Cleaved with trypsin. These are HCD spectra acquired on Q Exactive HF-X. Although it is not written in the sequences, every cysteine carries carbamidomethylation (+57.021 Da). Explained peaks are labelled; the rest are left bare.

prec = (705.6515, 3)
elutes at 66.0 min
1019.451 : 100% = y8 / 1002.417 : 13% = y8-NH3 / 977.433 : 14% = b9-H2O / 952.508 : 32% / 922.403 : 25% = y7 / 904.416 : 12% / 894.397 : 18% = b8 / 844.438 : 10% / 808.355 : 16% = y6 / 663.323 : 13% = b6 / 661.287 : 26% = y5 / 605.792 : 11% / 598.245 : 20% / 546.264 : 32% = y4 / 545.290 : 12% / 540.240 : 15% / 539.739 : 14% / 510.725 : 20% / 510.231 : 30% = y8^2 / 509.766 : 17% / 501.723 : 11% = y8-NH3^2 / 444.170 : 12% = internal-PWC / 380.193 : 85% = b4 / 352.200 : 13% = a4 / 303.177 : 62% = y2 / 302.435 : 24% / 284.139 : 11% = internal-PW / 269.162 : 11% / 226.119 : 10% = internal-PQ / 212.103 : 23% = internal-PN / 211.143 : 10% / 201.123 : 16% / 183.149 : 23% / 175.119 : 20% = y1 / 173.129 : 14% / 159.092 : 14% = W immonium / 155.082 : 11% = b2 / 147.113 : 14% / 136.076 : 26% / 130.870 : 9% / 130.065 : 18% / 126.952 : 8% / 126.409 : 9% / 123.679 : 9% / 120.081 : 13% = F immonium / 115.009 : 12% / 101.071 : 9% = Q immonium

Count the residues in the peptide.
The peptide is 18 residues long.

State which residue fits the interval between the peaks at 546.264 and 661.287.
Taking the difference yields 115.023, in agreement with aspartate (D), residue mass 115.027.

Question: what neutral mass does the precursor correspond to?
Subtract 1.00728 from the m/z and multiply the result by 3: 2113.933 Da.

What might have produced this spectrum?
PGPQPWCATTPNFDQDQR
How sure: 0.99

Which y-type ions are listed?
y1, y2, y4, y5, y6, y7 and y8.

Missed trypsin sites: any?
Missed cleavages: none.